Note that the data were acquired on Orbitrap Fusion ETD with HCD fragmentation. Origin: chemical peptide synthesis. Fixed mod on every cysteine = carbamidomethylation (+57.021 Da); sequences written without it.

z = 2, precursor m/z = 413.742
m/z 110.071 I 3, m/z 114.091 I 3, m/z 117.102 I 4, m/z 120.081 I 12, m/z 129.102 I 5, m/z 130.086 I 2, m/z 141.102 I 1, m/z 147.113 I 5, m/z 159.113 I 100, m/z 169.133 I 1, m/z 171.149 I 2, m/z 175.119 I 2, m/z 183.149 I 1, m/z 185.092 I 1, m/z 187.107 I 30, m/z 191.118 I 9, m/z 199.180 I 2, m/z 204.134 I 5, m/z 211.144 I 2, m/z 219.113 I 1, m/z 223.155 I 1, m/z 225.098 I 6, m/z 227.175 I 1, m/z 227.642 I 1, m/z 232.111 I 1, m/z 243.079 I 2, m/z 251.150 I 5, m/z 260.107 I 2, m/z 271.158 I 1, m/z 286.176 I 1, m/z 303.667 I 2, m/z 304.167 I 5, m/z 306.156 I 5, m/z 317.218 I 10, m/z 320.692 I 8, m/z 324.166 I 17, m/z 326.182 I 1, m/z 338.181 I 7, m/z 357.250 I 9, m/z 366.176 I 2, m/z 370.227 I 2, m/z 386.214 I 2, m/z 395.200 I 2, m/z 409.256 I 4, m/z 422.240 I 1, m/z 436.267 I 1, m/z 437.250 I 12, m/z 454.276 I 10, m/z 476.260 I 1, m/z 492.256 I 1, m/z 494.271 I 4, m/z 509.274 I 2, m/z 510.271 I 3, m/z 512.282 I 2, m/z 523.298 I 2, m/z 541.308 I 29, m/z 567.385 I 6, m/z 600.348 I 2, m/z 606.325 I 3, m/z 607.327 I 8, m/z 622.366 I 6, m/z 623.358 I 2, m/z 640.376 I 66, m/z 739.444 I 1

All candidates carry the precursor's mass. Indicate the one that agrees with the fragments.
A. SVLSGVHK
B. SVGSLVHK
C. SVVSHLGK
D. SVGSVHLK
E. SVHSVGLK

C; SVVSHLGK. Matches (b and y ions) = 6 for A, 6 for B, 14 for C, 6 for D and 9 for E.

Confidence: high
What each peak is: 147.113 y(1); 204.134 y(2); 317.218 y(3); 454.276 y(4); 227.642 y(4)(2+); 541.308 y(5); 271.158 y(5)(2+); 640.376 y(6); 320.692 y(6)(2+); 739.444 y(7); 370.227 y(7)(2+); 187.107 b(2); 286.176 b(3); 510.271 b(5); 129.102 y(1)-H2O; 130.086 y(1)-NH3; 436.267 y(4)-H2O; 437.250 y(4)-NH3; 523.298 y(5)-H2O; 622.366 y(6)-H2O; 492.256 b(5)-H2O; 159.113 a(2); 223.155 internal HL-CO; 225.098 internal SH; 251.150 internal HL; 306.156 internal VSH-H2O; 324.166 internal VSH; 338.181 internal SHL; 395.200 internal SHLG; 110.071 immonium H